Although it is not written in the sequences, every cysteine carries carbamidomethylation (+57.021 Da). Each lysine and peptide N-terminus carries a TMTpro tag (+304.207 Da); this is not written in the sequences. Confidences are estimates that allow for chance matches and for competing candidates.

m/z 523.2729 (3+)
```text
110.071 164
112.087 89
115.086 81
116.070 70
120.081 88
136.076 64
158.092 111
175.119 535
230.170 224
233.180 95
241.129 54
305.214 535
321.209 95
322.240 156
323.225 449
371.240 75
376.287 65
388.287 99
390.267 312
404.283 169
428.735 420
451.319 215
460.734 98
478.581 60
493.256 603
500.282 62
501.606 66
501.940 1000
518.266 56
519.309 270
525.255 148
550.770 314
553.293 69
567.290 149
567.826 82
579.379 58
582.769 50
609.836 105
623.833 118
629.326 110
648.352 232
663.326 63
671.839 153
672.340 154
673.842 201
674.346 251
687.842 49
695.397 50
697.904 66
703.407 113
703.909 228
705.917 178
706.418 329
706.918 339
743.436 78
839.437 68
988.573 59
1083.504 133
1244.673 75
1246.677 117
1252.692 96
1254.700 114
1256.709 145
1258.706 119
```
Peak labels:
* 175.119 = y1 +R
* 460.734 = y7^2+
* 525.255 = y8^2+ +E
* 582.769 = y9^2+ +N[Deamidated]
* 404.283 = b1 +V
* 519.309 = b2 +N[Deamidated]
* 648.352 = b3 +E
* 567.290 = b7^2+
* 623.833 = b8^2+ +L
* 158.092 = y1-NH3
* 371.240 = y3-CH4SO
* 500.282 = y4-CH4SO
* 629.326 = y5-CH4SO
* 428.735 = y7-CH4SO^2+
* 493.256 = y8-CH4SO^2+
* 550.770 = y9-CH4SO^2+
* 376.287 = a1
* 501.940 = precursor-CH4SO^3+
* 112.087 = immonium R-NH3
* 305.214 = intact tag
Match: VN[Deamidated]EAREELM[Oxidation]R (secure)
Mods: deamidation on N2 and oxidation on M9; Monoisotopic mass: 1566.7996 Da; Explained intensity: 47%; Measured neutral mass: 1566.797 Da; Order not fixed by the main ion series: A4-E7

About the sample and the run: Derived from Homo sapiens. Digestion enzyme: trypsin. Measured on Orbitrap Exploris 480 (HCD).